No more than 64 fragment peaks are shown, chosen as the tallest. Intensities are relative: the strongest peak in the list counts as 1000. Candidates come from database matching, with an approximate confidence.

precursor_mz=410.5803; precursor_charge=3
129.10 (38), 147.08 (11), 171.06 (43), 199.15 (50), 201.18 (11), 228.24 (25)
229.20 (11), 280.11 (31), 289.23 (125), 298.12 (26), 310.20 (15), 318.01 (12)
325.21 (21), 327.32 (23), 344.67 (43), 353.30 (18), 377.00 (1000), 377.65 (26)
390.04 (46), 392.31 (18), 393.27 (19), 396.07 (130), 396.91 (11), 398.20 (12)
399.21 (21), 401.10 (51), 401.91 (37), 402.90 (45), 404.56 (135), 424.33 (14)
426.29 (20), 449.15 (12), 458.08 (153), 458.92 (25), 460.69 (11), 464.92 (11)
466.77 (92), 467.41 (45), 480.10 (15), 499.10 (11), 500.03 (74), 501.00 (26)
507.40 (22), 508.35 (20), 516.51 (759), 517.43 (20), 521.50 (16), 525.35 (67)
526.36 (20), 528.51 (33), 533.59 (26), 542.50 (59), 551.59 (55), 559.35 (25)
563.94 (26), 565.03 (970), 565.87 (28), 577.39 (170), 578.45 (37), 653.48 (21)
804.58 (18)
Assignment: TPVQVKPGIYK - 99%
Modifications: none
Elemental formula: C58H96N14O15
Calculated mass: 1228.7180 Da
Mass error: +0.9 ppm
Bond coverage: 7 of 10
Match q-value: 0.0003
Assignments: y1-H2O = 129.10; a2 = 171.06; b2 = 199.15; y5++ = 289.23; b3 = 298.12; b6++ = 327.32; y10+++ = 377.00; y7++ = 402.90; y8-H2O++ or y8-NH3++ = 458.08; y8++ = 466.77; y9++ = 516.51; b5 = 525.35; b5 iso1 = 526.36; b10++ = 542.50; y10++ = 565.03; y5 = 577.39; y5 iso1 = 578.45; b6 = 653.48

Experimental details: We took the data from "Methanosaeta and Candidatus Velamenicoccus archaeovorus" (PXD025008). Sample conditions: run type: fraction series; organism: Methanosaeta and Candidatus Velamenicoccus archaeovorus (enrichment culture); material: cells; medium: methanogenic medium with limonene as carbon source; fraction: gel slice 10. The digest was prepared with trypsin. How were the spectra acquired? On LTQ Orbitrap Velos, using CID. Fragments were measured at unit resolution, so match them within 0.5 m/z.